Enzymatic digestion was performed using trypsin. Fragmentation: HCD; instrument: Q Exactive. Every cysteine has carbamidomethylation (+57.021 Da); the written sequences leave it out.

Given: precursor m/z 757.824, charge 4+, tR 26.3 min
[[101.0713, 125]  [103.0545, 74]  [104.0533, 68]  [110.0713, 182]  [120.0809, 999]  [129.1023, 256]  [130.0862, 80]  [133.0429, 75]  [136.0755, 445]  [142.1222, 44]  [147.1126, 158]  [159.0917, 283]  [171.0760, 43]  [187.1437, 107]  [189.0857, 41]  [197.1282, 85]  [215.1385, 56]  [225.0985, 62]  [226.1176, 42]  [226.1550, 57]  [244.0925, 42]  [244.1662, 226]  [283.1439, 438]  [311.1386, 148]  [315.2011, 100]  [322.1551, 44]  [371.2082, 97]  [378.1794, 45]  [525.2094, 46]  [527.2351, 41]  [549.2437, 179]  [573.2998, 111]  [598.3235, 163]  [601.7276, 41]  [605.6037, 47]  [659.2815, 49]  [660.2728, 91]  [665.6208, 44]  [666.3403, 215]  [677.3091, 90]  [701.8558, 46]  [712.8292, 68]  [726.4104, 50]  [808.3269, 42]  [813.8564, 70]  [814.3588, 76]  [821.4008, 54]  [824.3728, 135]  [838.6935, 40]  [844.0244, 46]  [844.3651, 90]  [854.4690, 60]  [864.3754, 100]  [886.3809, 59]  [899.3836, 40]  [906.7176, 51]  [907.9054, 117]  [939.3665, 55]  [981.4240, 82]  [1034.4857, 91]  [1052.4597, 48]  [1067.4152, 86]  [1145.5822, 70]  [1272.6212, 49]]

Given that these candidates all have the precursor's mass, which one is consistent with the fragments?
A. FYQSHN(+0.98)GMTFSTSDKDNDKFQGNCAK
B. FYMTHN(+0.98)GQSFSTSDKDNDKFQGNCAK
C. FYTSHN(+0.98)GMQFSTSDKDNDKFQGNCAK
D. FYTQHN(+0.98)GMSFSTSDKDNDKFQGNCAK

C fits best. b and y ions matched in the spectrum: 14 for A, 14 for B, 17 for C and 14 for D.

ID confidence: fairly high, 90%
Ions assigned:
147.11 y_1
378.18 y_3
549.24 y_5
677.31 y_6
824.37 y_7
712.83 y_12^2
813.86 y_14^2
864.38 y_15^2
907.91 y_16^2
605.60 y_16^3
981.42 y_17^2
844.02 y_22^3
906.72 y_24^3
311.14 b_2
808.33 b_7
939.37 b_8
1067.42 b_9
129.10 y_1-18
130.09 y_1-17
660.27 y_6-17
899.38 y_16-17^2
525.21 b_9-18^2
283.14 a_2
171.08 internal TS-18
189.09 internal TS
225.10 internal SH
101.07 imm Q
104.05 imm M
110.07 imm H
120.08 imm F
133.04 imm C(cam)
136.08 imm Y
814.36 y_14^2+i
844.37 y_22^3+i